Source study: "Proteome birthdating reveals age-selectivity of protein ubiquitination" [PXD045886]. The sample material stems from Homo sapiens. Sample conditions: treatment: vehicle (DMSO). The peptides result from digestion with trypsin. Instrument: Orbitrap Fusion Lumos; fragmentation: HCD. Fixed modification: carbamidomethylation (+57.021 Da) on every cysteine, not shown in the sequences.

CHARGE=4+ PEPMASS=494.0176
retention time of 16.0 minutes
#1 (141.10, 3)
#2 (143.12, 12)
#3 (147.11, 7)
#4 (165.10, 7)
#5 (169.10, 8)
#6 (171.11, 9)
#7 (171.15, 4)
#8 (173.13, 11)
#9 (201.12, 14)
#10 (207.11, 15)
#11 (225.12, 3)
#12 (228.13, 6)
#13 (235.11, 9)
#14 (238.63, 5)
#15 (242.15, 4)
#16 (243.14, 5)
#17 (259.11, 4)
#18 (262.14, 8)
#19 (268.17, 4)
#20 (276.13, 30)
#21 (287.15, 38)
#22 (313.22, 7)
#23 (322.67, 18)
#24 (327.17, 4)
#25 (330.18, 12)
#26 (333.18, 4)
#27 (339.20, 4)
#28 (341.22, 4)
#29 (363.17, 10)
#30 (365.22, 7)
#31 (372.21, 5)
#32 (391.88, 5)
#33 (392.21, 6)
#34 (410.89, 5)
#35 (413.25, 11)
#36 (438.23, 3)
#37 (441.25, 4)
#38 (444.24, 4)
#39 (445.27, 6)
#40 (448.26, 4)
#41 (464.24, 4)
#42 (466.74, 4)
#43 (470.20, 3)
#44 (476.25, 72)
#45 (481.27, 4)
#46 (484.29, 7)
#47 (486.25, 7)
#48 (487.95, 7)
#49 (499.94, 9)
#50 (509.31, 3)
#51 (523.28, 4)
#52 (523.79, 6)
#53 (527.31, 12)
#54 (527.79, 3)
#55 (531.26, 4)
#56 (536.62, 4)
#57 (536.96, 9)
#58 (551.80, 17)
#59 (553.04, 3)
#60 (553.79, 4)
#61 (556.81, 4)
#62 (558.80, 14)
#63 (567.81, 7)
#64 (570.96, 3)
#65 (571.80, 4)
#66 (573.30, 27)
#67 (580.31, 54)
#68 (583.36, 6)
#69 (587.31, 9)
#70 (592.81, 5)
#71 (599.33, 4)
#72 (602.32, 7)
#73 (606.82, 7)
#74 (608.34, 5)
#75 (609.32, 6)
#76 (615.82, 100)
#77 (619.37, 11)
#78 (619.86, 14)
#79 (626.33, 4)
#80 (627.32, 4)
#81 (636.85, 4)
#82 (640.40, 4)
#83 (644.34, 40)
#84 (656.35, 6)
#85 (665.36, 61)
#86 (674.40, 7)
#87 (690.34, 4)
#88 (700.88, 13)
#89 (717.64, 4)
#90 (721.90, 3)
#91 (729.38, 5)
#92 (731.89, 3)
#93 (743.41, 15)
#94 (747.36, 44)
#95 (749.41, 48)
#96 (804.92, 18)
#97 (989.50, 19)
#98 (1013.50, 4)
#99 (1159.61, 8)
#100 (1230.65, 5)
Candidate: ISFQPAVAGIK[GG]GDK[GG]ADK (medium)
Ion assignments:
m/z 141.10: int. PA-CO
m/z 143.12: int. AV-CO
m/z 147.11: y1
m/z 169.10: int. PA
m/z 171.11: int. AV
m/z 173.13: a2
m/z 201.12: b2
m/z 207.11: int. SF-CO
m/z 228.13: int. VAG
m/z 235.11: int. SF
m/z 242.15: int. AVA
m/z 262.14: y2
m/z 268.17: int. PAV
m/z 276.13: int. FQ
m/z 330.18: b3-H2O
m/z 333.18: y3
m/z 339.20: int. PAVA
m/z 341.22: int. VAGI
m/z 363.17: int. SFQ
m/z 410.89: y10^3
m/z 413.25: int. GIK[GG]
m/z 448.26: a4
m/z 476.25: b4
m/z 484.29: int. AGIK[GG]
m/z 486.25: y7-H2O^2
m/z 499.94: y13^3
m/z 509.31: int. PAVAGI
m/z 551.80: y8^2
m/z 573.30: b5
m/z 580.31: y9^2
m/z 606.82: y10-H2O^2
m/z 615.82: y10^2
m/z 626.33: b6-H2O
m/z 627.32: b6-NH3
m/z 644.34: b6
m/z 656.35: y11-H2O^2
m/z 665.36: y11^2
m/z 690.34: y5
m/z 700.88: y12^2
m/z 743.41: b7
m/z 747.36: y6
m/z 749.41: y13^2
m/z 804.92: y14-NH3^2
m/z 989.50: y7
m/z 1159.61: y9
m/z 1230.65: y10